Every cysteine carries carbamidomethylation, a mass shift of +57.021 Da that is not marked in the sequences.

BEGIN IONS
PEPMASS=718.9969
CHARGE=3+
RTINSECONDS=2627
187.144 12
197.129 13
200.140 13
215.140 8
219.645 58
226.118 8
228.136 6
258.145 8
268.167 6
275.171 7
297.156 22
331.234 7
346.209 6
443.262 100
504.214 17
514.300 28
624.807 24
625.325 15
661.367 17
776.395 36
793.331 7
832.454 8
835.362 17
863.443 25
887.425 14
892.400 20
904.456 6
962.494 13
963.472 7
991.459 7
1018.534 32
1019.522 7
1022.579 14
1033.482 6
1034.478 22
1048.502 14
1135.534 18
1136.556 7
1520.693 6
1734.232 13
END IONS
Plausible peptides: {"MKEDPSFGQSGSQDFAPAQK": "99%"}
Mods: none
Monoisotopic mass: 2153.9688 Da
Precursor error: +0.0 ppm
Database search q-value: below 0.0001
Neutral mass: 2153.969 Da
Order not shown by the fragments: M1-D4, P5-F7, G11-S12, Q19-K20
Fragment annotation: 258.145: y2-NH3, 275.171: y2, 297.156: internal PAQ, 346.209: y3, 443.262: y4, 504.214: b4, 514.300: y5, 661.367: y6, 776.395: y7, 835.362: b7, 887.425: y8-NH3, 892.400: b8, 904.456: y8, 1048.502: y10, 1135.534: y11

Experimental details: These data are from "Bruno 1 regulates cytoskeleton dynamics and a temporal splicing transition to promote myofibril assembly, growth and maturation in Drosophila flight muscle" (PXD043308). organism=Drosophila melanogaster. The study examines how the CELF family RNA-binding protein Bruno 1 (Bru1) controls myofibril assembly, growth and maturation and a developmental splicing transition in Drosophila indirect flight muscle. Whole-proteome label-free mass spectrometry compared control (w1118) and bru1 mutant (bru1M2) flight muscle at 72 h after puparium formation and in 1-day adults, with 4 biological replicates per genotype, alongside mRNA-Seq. The sample: material: flight muscle. Digest: trypsin. The fragmentation method was HCD, and the measurements were made on Q Exactive HF.